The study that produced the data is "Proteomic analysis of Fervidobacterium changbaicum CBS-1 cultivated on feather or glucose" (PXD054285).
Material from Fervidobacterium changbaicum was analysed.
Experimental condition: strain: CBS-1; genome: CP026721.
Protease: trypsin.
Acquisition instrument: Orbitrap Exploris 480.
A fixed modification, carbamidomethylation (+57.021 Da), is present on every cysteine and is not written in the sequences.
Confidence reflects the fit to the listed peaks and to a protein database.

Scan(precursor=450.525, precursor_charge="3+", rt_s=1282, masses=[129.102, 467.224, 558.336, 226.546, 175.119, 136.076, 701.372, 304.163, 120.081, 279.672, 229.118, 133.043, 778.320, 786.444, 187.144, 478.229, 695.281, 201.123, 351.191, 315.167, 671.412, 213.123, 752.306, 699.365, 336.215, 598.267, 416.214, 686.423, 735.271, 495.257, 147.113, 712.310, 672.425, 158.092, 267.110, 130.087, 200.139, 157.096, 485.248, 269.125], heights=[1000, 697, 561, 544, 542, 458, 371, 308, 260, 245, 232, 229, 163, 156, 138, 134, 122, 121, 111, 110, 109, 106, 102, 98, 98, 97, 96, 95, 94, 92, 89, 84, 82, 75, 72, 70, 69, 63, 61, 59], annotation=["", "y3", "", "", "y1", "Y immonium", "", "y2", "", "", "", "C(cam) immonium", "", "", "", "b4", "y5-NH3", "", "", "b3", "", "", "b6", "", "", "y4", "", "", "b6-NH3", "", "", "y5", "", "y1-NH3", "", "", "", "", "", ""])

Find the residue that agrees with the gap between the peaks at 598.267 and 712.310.
Observed 114.043, residue mass 114.043, matched to asparagine (N).

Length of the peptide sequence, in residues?
A total of 10 residues.

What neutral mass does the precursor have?
Mass (neutral) 1348.553 Da, computed as (m/z − 1.00728) × 3.

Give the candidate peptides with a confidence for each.
KGEYCNMYER
Confidence in the match: very strong, 99%

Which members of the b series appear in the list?
b3, b4 and b6.

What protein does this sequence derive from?
Chaperonin GroEL (groL, A0ABX5QTC8), residues 482 to 491.

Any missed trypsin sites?
n = 1; after K1.

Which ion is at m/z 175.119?
That's y1 at m/z 175.119, in other words the last residue (R), charge 1+.